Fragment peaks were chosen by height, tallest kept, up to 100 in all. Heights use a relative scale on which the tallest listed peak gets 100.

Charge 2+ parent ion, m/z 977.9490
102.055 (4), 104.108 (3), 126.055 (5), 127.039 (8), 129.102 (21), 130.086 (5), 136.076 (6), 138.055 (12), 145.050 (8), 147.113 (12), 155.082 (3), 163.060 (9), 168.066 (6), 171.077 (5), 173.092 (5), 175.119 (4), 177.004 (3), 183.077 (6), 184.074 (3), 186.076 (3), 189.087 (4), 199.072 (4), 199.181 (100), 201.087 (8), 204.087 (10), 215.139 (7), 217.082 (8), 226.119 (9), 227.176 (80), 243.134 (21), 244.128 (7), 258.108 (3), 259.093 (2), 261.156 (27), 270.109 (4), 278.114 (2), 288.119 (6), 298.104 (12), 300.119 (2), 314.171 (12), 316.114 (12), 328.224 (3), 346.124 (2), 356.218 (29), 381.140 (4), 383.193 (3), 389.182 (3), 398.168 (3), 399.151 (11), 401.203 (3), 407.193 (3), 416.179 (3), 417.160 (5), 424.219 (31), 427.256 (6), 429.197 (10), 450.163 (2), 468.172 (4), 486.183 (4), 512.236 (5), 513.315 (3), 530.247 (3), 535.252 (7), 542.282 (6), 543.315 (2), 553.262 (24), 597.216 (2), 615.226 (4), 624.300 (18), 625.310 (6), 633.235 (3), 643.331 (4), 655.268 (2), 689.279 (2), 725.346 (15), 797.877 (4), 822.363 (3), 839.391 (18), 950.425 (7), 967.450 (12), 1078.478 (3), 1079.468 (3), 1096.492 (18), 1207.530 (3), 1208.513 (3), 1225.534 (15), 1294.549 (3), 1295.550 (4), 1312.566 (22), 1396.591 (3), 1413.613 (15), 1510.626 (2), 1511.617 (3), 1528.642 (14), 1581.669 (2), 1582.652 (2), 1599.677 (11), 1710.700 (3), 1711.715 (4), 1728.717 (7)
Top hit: ILEADTSEEQNTAEYNK
Confidence: confident, 99%
Modifications: none | Molecular formula: C81H127N21O35 | Bonds covered: 15 of 16 | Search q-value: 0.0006 | Measured neutral mass: 1953.883 Da | Residues the ladder does not order: none
Explained peaks:
199.181  a2
227.176  b2
424.219  y3
356.218  b3
261.156  y2
553.262  y4
1312.566  y11
243.134  internal LE
129.102  y1-H2O
624.300  y5
839.391  y7
1096.492  y9
1225.534  y10
1413.613  y12
725.346  y6
1528.642  y13
147.113  y1
298.104  internal EAD-H2O
314.171  internal LEA
316.114  internal EAD
967.450  y8
1599.677  y14
429.197  internal LEAD
201.087  internal EA
217.082  internal DT
535.252  y4-H2O
950.425  y8-NH3
244.128  y2-NH3
215.139  internal LE-CO
1728.717  y15
542.282  b5
288.119  internal ADT
427.256  b4
183.077  internal EA-H2O
136.076  Imm-Y
130.086  y1-NH3
173.092  internal TA
171.077  internal TS-H2O
417.160  internal EADT
1295.550  y11-NH3
643.331  b6
189.087  internal TS
1711.715  y15-H2O iso1
270.109  internal ADT-H2O
102.055  Imm-E
199.072  internal DT-H2O
155.082  internal TA-H2O
1207.530  y10-H2O
416.179  internal NTAE
1511.617  y13-NH3
1710.700  y15-H2O
1079.468  y9-NH3
1078.478  y9-H2O
1396.591  y12-NH3
258.108  internal EQ
328.224  a3
407.193  y3-NH3
822.363  y7-NH3
1208.513  y10-NH3
1294.549  y11-H2O
278.114  internal YN
1582.652  y14-NH3
1581.669  y14-H2O
259.093  internal EE
1510.626  y13-H2O
346.124  internal SEE

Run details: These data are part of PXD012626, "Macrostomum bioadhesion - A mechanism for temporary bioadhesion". Derived from Macrostomum lignano. Sample details: strain: DV1. Protease used: trypsin. MS/MS on Q Exactive, fragmentation by HCD.